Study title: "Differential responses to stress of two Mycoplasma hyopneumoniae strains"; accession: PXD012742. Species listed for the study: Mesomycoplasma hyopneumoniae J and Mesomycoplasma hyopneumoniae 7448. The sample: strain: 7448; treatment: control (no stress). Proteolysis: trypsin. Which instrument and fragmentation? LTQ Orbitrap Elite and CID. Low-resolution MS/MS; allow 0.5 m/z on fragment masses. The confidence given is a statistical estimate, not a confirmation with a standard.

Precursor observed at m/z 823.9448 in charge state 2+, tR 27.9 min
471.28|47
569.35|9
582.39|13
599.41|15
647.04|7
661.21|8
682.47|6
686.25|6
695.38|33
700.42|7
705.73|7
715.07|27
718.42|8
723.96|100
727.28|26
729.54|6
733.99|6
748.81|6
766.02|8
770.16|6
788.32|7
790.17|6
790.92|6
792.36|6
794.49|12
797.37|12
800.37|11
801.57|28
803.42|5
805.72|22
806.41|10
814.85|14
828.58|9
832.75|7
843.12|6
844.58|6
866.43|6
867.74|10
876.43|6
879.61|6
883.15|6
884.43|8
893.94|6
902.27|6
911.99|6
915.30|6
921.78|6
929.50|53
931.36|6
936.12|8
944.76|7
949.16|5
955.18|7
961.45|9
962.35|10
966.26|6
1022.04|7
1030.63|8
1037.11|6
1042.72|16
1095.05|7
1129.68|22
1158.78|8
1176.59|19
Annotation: 471.28 y5 | 582.39 y6-17 | 599.41 y6 | 695.38 y13(2+) | 700.42 b7-18 | 715.07 y14-18(2+) | 718.42 b7 | 723.96 y14(2+) | 814.85 precursor-18(2+) | 828.58 y8 | 929.50 y9 | 1030.63 b10-18 | 1042.72 y10 | 1129.68 y11 | 1176.59 b11
Top candidate: SIGPYSLTTQQPLGGK
Reliability: 99%
Alternative assignments: n/a
Formula: C73H119N19O24
Calculated monoisotopic mass: 1645.8675 Da
Precursor error: +4.6 ppm
Cleavages seen: 8 of 15
From protein: DNA-directed RNA polymerase subunit beta (rpoB, Q4A969)
Order not fixed by the main ion series: S1-I2, P4-Y5, T9-Q10, P12-K16